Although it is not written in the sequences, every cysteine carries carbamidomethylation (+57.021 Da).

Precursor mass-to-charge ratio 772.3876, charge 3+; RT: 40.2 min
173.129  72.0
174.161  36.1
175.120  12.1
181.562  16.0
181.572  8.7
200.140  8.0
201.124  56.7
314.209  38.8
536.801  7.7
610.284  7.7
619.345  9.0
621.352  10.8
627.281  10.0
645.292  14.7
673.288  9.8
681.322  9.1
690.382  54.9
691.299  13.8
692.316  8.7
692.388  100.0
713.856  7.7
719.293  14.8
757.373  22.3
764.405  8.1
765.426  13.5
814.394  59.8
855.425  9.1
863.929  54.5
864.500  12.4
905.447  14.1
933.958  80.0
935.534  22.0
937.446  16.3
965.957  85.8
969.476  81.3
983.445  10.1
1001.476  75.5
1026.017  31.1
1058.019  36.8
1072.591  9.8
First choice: SLLAGM[Oxidation]VNSQNERDEVANPVR
P(correct): 0.90
Monoisotopic mass: 2314.1336 Da; Mass error: +3.2 ppm; Bonds covered: 9 of 20; Source protein: Pentafunctional AROM polypeptide (ARO1, P08566); Residues: 827-847; Taxon: Saccharomyces cerevisiae; Observed mass: 2314.141 Da; Termini: one end was not made by the enzyme; Stretches of unproven order: S1-L2, Q10-V20
Annotated peaks: 173.129 a2; 175.120 y1; 201.124 b2; 314.209 b3; 713.856 y12 2+; 757.373 y13 2+; 814.394 y14 2+; 863.929 y15 2+; 905.447 y16-CH4SO 2+; 933.958 y17-CH4SO 2+; 937.446 y16 2+; 965.957 y17 2+; 969.476 y18-CH4SO 2+; 1001.476 y18 2+; 1026.017 y19-CH4SO 2+; 1058.019 y19 2+

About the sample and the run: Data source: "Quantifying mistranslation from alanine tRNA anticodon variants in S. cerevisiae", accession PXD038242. Sample from Saccharomyces cerevisiae. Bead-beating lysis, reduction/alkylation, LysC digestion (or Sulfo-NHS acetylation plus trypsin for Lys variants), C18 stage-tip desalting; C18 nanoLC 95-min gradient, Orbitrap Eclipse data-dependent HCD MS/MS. The sample: material: cells; medium: medium lacking leucine and uracil. Digested with trypsin. MS2 spectra: HCD, acquired on Orbitrap Eclipse.